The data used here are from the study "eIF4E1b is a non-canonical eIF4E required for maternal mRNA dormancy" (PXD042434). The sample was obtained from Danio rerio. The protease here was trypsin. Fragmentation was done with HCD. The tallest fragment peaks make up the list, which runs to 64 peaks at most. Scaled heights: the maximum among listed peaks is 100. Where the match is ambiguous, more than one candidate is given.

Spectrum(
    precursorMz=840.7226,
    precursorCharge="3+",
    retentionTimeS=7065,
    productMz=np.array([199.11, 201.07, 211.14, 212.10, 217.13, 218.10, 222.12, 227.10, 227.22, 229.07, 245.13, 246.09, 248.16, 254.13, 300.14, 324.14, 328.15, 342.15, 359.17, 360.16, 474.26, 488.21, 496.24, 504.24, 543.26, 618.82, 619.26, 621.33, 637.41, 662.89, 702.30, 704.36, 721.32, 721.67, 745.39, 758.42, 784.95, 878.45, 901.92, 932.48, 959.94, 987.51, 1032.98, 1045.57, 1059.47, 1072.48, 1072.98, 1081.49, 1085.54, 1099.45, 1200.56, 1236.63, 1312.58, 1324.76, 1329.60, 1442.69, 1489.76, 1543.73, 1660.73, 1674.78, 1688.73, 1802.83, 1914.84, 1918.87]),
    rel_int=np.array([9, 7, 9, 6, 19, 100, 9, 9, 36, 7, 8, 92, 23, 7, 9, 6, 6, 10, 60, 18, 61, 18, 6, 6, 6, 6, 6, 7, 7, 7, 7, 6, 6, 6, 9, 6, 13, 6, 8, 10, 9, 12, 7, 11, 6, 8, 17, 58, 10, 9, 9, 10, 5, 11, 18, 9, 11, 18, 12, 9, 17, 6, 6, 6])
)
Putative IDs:
1. NMIPFDQMTIEDLNNTFPETK plus a sodium ion in place of a proton (+21.982 Da), site not determined 90%
Source protein: ATP synthase subunit d, mitochondrial (atp5pd, Q6PC77)
Precursor neutral mass: 2519.146 Da
Peak identities:
ion	m/z
y(2)	248.16
y(4)	496.24
y(9)	1085.54
y(9)++	543.26
y(10)	1200.56
y(11)	1329.60
y(12)	1442.69
y(13)	1543.73
y(14)	1674.78
y(15)	1802.83
y(15)++	901.92
y(17)++	1032.98
y(18)++	1081.49
b(2)	246.09
b(3)	359.17
y(11)-NH3	1312.58
y(18)-H2O++	1072.48
y(18)-NH3++	1072.98
b(2)-NH3	229.07
b(3)-NH3	342.15
a(2)	218.10
internal IP	211.14
internal PF-CO	217.13
internal PF	245.13
internal PFD	360.16
internal PFDQ	488.21
internal PFDQM	619.26